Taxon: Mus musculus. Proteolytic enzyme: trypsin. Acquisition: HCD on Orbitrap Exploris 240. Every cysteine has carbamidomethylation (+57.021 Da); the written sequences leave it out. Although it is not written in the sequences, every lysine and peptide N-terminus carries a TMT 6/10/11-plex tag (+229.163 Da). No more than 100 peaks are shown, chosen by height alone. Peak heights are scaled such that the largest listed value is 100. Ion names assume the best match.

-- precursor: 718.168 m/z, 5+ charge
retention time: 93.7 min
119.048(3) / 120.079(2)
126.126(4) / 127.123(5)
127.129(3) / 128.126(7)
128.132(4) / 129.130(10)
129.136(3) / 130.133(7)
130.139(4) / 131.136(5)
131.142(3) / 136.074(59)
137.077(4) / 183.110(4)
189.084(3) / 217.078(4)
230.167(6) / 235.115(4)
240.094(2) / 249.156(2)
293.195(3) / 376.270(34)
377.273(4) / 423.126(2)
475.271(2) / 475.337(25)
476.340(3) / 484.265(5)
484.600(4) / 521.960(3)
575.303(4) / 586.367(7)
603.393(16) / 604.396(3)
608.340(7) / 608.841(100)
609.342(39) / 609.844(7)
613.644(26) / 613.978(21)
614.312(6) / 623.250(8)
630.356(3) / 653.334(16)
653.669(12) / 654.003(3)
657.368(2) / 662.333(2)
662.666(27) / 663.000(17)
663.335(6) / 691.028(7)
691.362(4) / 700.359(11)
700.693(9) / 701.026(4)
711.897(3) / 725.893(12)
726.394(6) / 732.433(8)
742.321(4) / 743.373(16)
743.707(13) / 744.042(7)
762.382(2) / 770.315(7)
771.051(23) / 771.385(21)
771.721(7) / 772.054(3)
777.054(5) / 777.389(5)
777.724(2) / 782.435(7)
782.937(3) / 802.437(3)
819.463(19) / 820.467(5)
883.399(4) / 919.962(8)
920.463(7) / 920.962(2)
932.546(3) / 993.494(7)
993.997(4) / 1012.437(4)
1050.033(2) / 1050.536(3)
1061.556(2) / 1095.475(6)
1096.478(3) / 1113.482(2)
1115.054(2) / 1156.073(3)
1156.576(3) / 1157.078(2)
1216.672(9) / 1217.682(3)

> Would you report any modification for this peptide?
No, none.

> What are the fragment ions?
y1 +K (376.27) | y2 +V (475.34) | y3 +Q (603.39) | y4 +E (732.43) | y5 +S (819.46) | y6 +L (932.55) | b4 (630.36) | b7 +KND (1216.67) | b7++ (608.84) | b8++ +P (657.37) | b9++ +H (725.89) | b9+++ (484.27) | b10++ +L (782.44) | b10+++ (521.96) | b11+++ +C (575.30) | b12++ +D (919.96) | b12+++ (613.64) | b13++ +F (993.49) | b13+++ (662.67) | b14++ +I (1050.03) | b14+++ (700.36) | b15+++ +E (743.37) | b16+++ +T (777.05) | y3-NH3 (586.37) | y5-NH3 (802.44) | b16-H2O++ (1156.07) | internal TD-CO (189.08) | internal TD (217.08) | internal PH (235.12) | internal CDF (423.13) | internal PHLCD (623.25) | internal PHLCDF (770.32) | imm(F) (120.08) | imm(Y) (136.07) | cleaved tag (230.17) | tag reporter (126.13) | tag reporter (127.12) | tag reporter (127.13) | tag reporter (128.13) | tag reporter (128.13) | tag reporter (129.13) | tag reporter (129.14) | tag reporter (130.13) | tag reporter (130.14) | tag reporter (131.14) | tag reporter (131.14) | imm(Y) M+1 (137.08) | y1 M+1 (377.27) | y2 M+1 (476.34) | b9+++ M+1 (484.60) | y3 M+1 (604.40) | b7++ M+1 (609.34) | b7++ M+2 (609.84) | b12+++ M+1 (613.98) | b12+++ M+2 (614.31) | b13+++ M+1 (663.00) | b13+++ M+2 (663.34) | b14+++ M+1 (700.69) | b14+++ M+2 (701.03) | b9++ M+1 (726.39) | b15+++ M+1 (743.71) | b15+++ M+2 (744.04) | b16+++ M+1 (777.39) | b16+++ M+2 (777.72) | b10++ M+1 (782.94) | y5 M+1 (820.47) | b12++ M+1 (920.46) | b12++ M+2 (920.96) | b13++ M+1 (994.00) | b14++ M+1 (1050.54) | b16-H2O++ M+1 (1156.58) | b16-H2O++ M+2 (1157.08) | b7 M+1 (1217.68)

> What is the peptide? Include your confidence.
LATDKNDPHLCDFIETYYLSEQVK
Chance of being right: 99%